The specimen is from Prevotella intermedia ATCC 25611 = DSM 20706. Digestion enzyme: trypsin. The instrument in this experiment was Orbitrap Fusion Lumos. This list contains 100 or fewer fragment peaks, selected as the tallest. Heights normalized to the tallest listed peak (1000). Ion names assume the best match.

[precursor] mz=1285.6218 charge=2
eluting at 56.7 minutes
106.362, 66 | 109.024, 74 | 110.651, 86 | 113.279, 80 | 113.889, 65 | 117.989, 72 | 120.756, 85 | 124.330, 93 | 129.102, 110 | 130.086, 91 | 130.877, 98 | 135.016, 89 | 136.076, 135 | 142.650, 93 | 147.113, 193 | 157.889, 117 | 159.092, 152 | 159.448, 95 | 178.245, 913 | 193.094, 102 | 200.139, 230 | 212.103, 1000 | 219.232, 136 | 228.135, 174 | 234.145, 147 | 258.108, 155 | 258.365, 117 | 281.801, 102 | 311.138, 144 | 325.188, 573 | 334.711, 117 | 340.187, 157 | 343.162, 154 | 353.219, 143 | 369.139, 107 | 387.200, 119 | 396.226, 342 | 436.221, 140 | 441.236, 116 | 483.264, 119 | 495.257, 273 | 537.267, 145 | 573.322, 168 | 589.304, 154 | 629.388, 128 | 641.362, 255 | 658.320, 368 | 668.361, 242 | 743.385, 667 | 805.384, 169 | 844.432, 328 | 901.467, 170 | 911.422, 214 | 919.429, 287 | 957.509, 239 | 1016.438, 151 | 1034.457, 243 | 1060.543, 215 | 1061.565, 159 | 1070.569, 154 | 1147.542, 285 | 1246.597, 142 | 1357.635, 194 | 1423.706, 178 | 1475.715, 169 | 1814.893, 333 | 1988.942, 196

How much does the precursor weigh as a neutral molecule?
M = (m/z − 1.00728) × 2 = 2569.229 Da.

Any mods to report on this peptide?
None to report.

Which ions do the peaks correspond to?
y1 (147.11), y2 (234.15), y4 (495.26), y5 (658.32), y6 (805.38), y7 (919.43), y8 (1034.46), y9 (1147.54), y12 (1475.72), y15 (1814.89), y17 (1988.94), b2 (212.10), b3 (325.19), b4 (396.23), b14 (1423.71), y1-18 (129.10), y1-17 (130.09), y8-18 (1016.44), y11-17 (1357.64), b5-17 (436.22), internal NI-28 (200.14), internal NI (228.14), internal AGE (258.11), internal FY (311.14), internal PEL (340.19), internal IDN (343.16), internal PELT (441.24), internal PELTQV (668.36), imm Y (136.08)

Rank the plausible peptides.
{"PNIAGESSPELTQVIDNFYNFSK": "99%"}

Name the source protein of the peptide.
Hemin-binding protein (CUC04_06160, A0A2G9IGV6), residues 409 to 431 (other genes whose proteins hold it: 2).

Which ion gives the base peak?
m/z 212.103: b2, the first 2 residues (PN), charge 1+.

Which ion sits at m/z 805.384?
That peak, m/z 805.384, is y6: the last 6 residues (FYNFSK), charge 1+.